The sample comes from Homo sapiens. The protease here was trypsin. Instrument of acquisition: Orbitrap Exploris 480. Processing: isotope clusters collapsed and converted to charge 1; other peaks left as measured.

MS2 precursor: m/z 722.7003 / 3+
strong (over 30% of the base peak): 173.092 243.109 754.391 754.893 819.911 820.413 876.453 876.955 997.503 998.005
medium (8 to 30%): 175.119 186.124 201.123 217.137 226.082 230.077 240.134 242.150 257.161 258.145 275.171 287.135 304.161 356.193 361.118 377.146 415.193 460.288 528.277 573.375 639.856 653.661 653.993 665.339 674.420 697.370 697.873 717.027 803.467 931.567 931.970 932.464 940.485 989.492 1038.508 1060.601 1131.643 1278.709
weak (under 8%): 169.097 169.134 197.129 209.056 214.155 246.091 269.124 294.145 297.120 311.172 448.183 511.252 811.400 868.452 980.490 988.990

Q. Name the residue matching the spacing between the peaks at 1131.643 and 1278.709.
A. The peaks are 147.066 apart, matching phenylalanine (F) with residue mass 147.068.

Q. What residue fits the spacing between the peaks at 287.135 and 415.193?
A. The spacing comes out at 128.058. That corresponds to glutamine (Q), residue mass 128.059.

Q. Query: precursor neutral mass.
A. (m/z − 1.00728) × 3 = 2165.079 Da.

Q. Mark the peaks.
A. 275.171 [y2], 460.288 [y3], 573.375 [y4], 674.420 [y5], 803.467 [y6], 1060.601 [y8], 1131.643 [y9], 1278.709 [y10], 639.856 [y10^2+], 697.370 [y11^2+], 754.391 [y12^2+], 819.911 [y13^2+], 876.453 [y14^2+], 940.485 [y15^2+], 997.503 [y16^2+], 665.339 [y16^3+], 173.092 [b2], 287.135 [b3], 415.193 [b4], 528.277 [b5], 257.161 [y2-H2O], 258.145 [y2-NH3], 811.400 [y13-NH3^2+], 931.970 [y15-NH3^2+], 988.990 [y16-NH3^2+], 269.124 [b3-H2O], 511.252 [b5-NH3], 717.027 [parent-NH3^3+], 214.155 [int(QL-CO)], 230.077 [int(ND)], 242.150 [int(QL)], 243.109 [int(NQ)], 246.091 [int(MN)], 356.193 [int(NQL)], 361.118 [int(MND)], 377.146 [int(NDF)], 448.183 [int(NDFA)], 697.873 [y11^2+ isotope], 754.893 [y12^2+ isotope], 820.413 [y13^2+ isotope], 876.955 [y14^2+ isotope], 932.464 [y15-NH3^2+ isotope], 989.492 [y16-NH3^2+ isotope], 998.005 [y16^2+ isotope]

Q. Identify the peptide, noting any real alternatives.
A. TANQLMNDFAEKETLK[Carbamidomethyl]QK
Confidence: strong, 90%
Alternatives: none